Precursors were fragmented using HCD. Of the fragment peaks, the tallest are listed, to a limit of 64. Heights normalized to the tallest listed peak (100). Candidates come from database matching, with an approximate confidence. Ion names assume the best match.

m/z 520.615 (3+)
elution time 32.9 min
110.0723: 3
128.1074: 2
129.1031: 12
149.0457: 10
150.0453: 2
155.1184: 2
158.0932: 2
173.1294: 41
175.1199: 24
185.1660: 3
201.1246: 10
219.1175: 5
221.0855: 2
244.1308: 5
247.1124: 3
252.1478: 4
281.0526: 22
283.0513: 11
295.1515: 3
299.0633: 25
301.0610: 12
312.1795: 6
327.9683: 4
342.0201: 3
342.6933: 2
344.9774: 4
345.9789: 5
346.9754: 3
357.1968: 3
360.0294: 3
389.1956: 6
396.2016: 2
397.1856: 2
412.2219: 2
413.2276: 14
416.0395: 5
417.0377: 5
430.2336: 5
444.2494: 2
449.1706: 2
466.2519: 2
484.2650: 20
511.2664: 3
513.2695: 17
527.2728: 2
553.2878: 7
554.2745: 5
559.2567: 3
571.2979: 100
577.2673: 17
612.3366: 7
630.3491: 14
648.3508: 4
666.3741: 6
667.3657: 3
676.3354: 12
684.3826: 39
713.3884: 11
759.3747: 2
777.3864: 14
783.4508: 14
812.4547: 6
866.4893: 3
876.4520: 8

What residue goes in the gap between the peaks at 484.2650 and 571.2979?
That is a gap of 87.0329, so it matches serine (S) (residue mass 87.0320).

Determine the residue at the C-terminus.
Arginine, i.e. R.

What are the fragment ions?
175.12 y1
312.18 y2
413.23 y3
484.27 y4
571.30 y5
684.38 y6
342.69 y6²⁺
783.45 y7
201.12 b2
444.25 b4
630.35 b6
777.39 b7
389.20 b7²⁺
876.45 b8
158.09 y1-NH3
295.15 y2-NH3
396.20 y3-NH3
466.25 y4-H2O
553.29 y5-H2O
554.27 y5-NH3
666.37 y6-H2O
866.49 y8-CH4SO
513.27 b5-H2O
612.34 b6-H2O
713.39 b7-CH4SO
759.37 b7-H2O
812.45 b8-CH4SO
173.13 a2
219.12 int(VM(+15.99)-CO)
244.13 int(KD)
247.11 int(VM(+15.99))
397.19 int(SATH)
430.23 int(KDSV)
449.17 int(DSVM(+15.99))
110.07 H immonium

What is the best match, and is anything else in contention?
SIKDSVM(+15.99)VLSATHR, near certain, 99%

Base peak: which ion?
That peak, m/z 571.2979, is y5: the last 5 residues (SATHR), charge 1+.

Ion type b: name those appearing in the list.
b2, b4, b6, b7 and b8.

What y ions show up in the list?
y1, y2, y3, y4, y5, y6 and y7.

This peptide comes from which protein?
5'-AMP-activated protein kinase subunit beta-2 (PRKAB2, O43741), residues 245 to 258.